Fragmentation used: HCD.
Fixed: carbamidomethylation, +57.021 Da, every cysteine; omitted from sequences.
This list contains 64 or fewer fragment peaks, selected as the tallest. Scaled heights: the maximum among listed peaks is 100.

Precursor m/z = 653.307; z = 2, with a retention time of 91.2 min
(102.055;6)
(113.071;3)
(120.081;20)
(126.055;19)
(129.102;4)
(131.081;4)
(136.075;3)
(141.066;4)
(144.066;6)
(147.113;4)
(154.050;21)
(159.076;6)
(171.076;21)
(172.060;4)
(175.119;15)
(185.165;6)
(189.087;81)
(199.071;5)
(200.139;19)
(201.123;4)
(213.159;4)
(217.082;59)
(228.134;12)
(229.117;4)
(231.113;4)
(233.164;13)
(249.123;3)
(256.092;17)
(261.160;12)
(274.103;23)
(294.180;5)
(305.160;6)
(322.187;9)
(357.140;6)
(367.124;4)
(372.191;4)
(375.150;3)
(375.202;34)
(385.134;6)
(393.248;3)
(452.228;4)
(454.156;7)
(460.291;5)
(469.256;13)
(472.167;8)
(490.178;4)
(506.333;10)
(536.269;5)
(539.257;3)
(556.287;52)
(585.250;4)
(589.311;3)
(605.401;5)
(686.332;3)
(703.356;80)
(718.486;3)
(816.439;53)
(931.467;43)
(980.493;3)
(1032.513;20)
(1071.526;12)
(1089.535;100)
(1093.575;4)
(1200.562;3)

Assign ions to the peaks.
m/z 102.055: immonium E
m/z 120.081: immonium F
m/z 131.081: int GT-CO
m/z 141.066: int GT-H2O
m/z 159.076: int GT
m/z 175.119: y1
m/z 189.087: a2
m/z 199.071: b2-H2O
m/z 201.123: int DL-CO
m/z 217.082: b2
m/z 229.117: int DL
m/z 233.164: int LF-CO
m/z 256.092: b3-H2O
m/z 261.160: int LF
m/z 274.103: b3
m/z 305.160: y2-NH3
m/z 322.187: y2
m/z 357.140: b4-H2O
m/z 375.150: b4
m/z 452.228: y3-NH3
m/z 469.256: y3
m/z 472.167: b5-H2O
m/z 490.178: b5
m/z 536.269: y9-H2O^2
m/z 539.257: y4-NH3
m/z 556.287: y4
m/z 585.250: b6-H2O
m/z 686.332: y5-NH3
m/z 703.356: y5
m/z 816.439: y6
m/z 931.467: y7
m/z 1032.513: y8
m/z 1071.526: y9-H2O
m/z 1089.535: y9
m/z 1200.562: y10-H2O

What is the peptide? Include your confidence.
SEGTDLFSFFR (99%)

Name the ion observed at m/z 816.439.
m/z 816.439, ion y6, the last 6 residues (LFSFFR), charge 1+.

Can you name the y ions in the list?
y1, y2, y3, y4, y5, y6, y7, y8 and y9.

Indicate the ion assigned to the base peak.
m/z 1089.535, ion y9, the last 9 residues (GTDLFSFFR), charge 1+.